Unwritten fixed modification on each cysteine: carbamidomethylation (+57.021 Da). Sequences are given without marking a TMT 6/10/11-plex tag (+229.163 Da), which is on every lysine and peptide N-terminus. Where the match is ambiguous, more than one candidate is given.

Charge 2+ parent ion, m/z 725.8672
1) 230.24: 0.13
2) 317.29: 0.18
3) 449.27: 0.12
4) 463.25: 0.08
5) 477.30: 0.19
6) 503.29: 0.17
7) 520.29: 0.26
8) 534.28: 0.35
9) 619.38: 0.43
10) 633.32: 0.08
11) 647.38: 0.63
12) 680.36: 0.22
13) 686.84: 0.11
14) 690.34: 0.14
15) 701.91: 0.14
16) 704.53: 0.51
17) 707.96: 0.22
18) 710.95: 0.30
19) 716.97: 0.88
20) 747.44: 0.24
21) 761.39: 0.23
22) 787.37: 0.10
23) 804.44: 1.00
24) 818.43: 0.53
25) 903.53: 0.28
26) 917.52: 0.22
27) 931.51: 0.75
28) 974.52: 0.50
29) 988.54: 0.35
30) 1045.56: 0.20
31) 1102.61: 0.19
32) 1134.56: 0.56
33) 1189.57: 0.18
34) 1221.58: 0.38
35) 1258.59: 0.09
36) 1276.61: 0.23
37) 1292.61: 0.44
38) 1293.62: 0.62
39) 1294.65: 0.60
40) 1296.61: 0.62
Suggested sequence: SCGIGGGIGGGSSR
Confidence in the match: 99%
Next best: none
Modifications: only the fixed ones | Calculated mass: 1449.7197 Da | Precursor mass error: +0.1 ppm | Explained intensity: 72% | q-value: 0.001 | Specificity: one end was not made by the enzyme
Fragment assignments:
317.29 → b1
449.27 → a2
463.25 → y5
477.30 → b2
503.29 → y6-NH3
520.29 → y6
534.28 → b3
619.38 → a4
633.32 → y7
647.38 → b4
690.34 → y8
704.53 → b5
716.97 → precursor-H2O(2+)
747.44 → y9
761.39 → b6
787.37 → y10-NH3
804.44 → y10
818.43 → b7
903.53 → a8
917.52 → y11
931.51 → b8
974.52 → y12
988.54 → b9
1045.56 → b10
1102.61 → b11
1134.56 → y13
1189.57 → b12
1258.59 → b13-H2O
1276.61 → b13

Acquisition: Organism of origin: Homo sapiens. Sample details: fraction: 18. The sample was digested using trypsin. Fragmentation: CID; instrument: Orbitrap Fusion Lumos. MS2 resolution: low (0.5 m/z tolerance).